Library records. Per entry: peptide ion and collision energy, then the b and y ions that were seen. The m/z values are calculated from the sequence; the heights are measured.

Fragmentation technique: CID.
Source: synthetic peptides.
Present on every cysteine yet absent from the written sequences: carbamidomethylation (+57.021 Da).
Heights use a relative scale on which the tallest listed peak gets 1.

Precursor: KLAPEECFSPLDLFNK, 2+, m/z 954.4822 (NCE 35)
313.223   0.11 b3
408.224   0.17 y3
410.276   0.02 b4
521.308   0.47 y4
531.750   0.02 b9^2
539.319   0.08 b5
620.805   0.02 y10^2
636.335   0.17 y5
668.361   0.23 b6
685.326   0.06 y11^2
694.332   0.08 b12^2
749.419   0.04 y6
750.874   0.11 b13^2
798.374   0.62 y13^2
824.408   0.09 b14^2
828.392   0.13 b7
833.893   0.60 y14^2
846.472   0.60 y7
881.429   0.11 b15^2
890.435   0.21 y15^2
933.504   0.43 y8
975.460   0.21 b8
1062.492   0.43 b9
1080.572   0.25 y9
1159.545   0.04 b10
1240.603   0.28 y10
1272.629   0.23 b11
1369.646   0.25 y11
1387.656   0.70 b12
1498.688   0.02 y12
1500.740   0.25 b13
1595.741   1.00 y13
1647.809   0.17 b14
1666.778   0.13 y14
1761.852   0.04 b15
1779.862   0.04 y15

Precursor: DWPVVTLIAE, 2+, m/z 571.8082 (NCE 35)
219.098   0.28 y2
302.114   0.11 b2
332.182   0.14 y3
399.166   0.05 b3
445.266   0.80 y4
498.235   0.82 b4
546.313   0.97 y5
597.303   1.00 b5
645.382   0.13 y6
698.351   0.86 b6
744.450   0.02 y7
811.435   0.24 b7
841.503   0.19 y8
924.519   0.86 b8
995.556   0.55 b9
1027.582   0.04 y9

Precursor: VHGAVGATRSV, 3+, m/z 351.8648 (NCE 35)
118.086   0.01 y1
205.118   0.03 y2
231.637   0.19 y4^2
232.634   0.04 b5^2
237.135   0.03 b2
261.145   0.08 b6^2
267.156   0.19 y5^2
295.666   0.26 y6^2
296.664   0.61 b7^2
361.219   0.20 y3
365.193   0.04 b4
425.238   0.11 b9^2
462.267   1.00 y4
464.262   0.55 b5
468.754   0.18 b10^2
521.283   0.24 b6
533.304   0.10 y5
590.326   0.13 y6
592.320   0.13 b7

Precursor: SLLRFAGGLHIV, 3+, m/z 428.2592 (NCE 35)
201.123   0.08 b2
298.182   0.02 y6^2
344.711   0.08 b6^2
485.285   0.04 y9^2
526.804   0.01 b10^2
541.827   1.00 y10^2
595.356   0.09 y6
598.369   0.02 y11^2

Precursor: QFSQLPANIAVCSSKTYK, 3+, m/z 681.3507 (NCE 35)
276.134   0.02 b2
411.224   0.02 y3
437.210   0.02 y7^2
486.745   0.02 y8^2
491.225   0.11 b4
522.263   0.03 y9^2
578.805   0.02 y10^2
626.351   0.01 y5
671.345   0.02 y12^2
713.383   0.02 y6
719.872   1.00 y13^2
776.414   0.33 y14^2
840.443   0.07 y15^2
873.413   0.07 y7
883.959   0.38 y16^2
948.470   0.02 b17^2
957.493   0.03 y17^2
972.482   0.06 y8
1043.519   0.04 y9

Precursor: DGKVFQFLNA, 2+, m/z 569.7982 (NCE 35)
204.098   0.25 y2
301.151   0.05 b3
317.182   0.06 y3
400.219   0.14 b4
411.711   0.04 b7^2
464.250   0.29 y4
468.253   0.16 b8^2
525.274   1.00 b9^2
547.287   0.37 b5
592.309   0.14 y5
675.346   0.37 b6
739.377   0.09 y6
822.414   0.18 b7
838.446   0.03 y7
935.499   0.58 b8

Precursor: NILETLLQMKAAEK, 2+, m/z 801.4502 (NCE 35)
228.134   0.03 b2
276.155   0.06 y2
341.218   0.13 b3
347.193   0.07 y3
418.230   0.25 y4
459.758   0.01 y8^2
470.261   0.06 b4
546.325   0.15 y5
566.823   0.08 y10^2
571.309   0.10 b5
628.358   0.02 b11^2
631.345   0.12 y11^2
663.876   0.02 b12^2
677.365   0.30 y6
684.393   0.15 b6
687.887   1.00 y12^2
728.397   0.03 b13^2
744.429   0.12 y13^2
805.424   0.07 y7
918.508   0.73 y8
925.535   0.08 b8
1031.592   0.31 y9
1056.576   0.15 b9
1132.639   0.57 y10
1184.671   0.03 b10
1255.708   0.11 b11
1261.682   0.44 y11
1326.745   0.14 b12
1374.766   0.32 y12
1455.788   0.17 b13

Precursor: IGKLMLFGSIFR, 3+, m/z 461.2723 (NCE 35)
171.113   0.04 b2
175.119   0.04 y1
218.139   0.06 y3^2
261.655   0.11 y4^2
272.170   0.04 b5^2
290.166   0.21 y5^2
299.208   0.11 b3
322.187   0.34 y2
328.712   0.20 b6^2
363.700   0.62 y6^2
402.246   0.53 b7^2
412.292   0.06 b4
420.242   0.17 y7^2
430.757   0.34 b8^2
435.271   0.39 y3
474.273   0.07 b9^2
485.763   0.02 y8^2
522.303   0.40 y4
530.815   0.13 b10^2
542.305   0.03 y9^2
543.332   0.21 b5
579.325   1.00 y5
604.349   0.07 b11^2
606.352   0.20 y10^2
634.863   0.62 y11^2
656.416   0.42 b6
726.393   0.23 y6
803.485   0.18 b7
839.477   0.01 y7
860.506   0.04 b8
947.538   0.02 b9

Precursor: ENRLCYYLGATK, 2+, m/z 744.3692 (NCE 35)
248.160   0.09 y2
319.198   0.03 y3
376.219   0.14 y4
400.194   0.03 b3
489.303   0.09 y5
500.221   0.02 b7^2
513.278   0.03 b4
556.763   0.02 b8^2
585.274   0.03 b9^2
622.826   0.02 y10^2
652.366   0.09 y6
671.316   0.06 b11^2
673.309   0.05 b5
679.848   1.00 y11^2
815.430   0.06 y7
836.372   0.08 b6
975.460   0.06 y8
999.435   0.17 b7
1088.544   0.08 y9
1112.519   0.27 b8
1169.541   0.11 b9
1240.578   0.30 b10
1341.626   0.17 b11

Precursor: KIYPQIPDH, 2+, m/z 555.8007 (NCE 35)
156.077   0.01 y1
242.186   0.08 b2
271.104   0.05 y2
353.680   0.09 y6^2
368.156   0.69 y3
405.250   0.34 b3
435.211   0.14 y7^2
481.241   0.11 y4
491.753   0.01 y8^2
502.302   0.08 b4
609.299   0.03 y5
630.361   0.05 b5
706.352   1.00 y6
743.445   0.64 b6
840.498   0.03 b7
869.415   0.56 y7
955.525   0.24 b8
982.499   0.26 y8

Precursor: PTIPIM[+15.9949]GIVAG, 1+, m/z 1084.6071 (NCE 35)
522.329   0.06 b5
563.286   0.26 y6
669.364   0.09 b6
676.370   0.03 y7
726.385   0.07 b7
773.423   1.00 y8
839.470   0.40 b8
886.507   0.16 y9
938.538   0.62 b9
1009.575   0.69 b10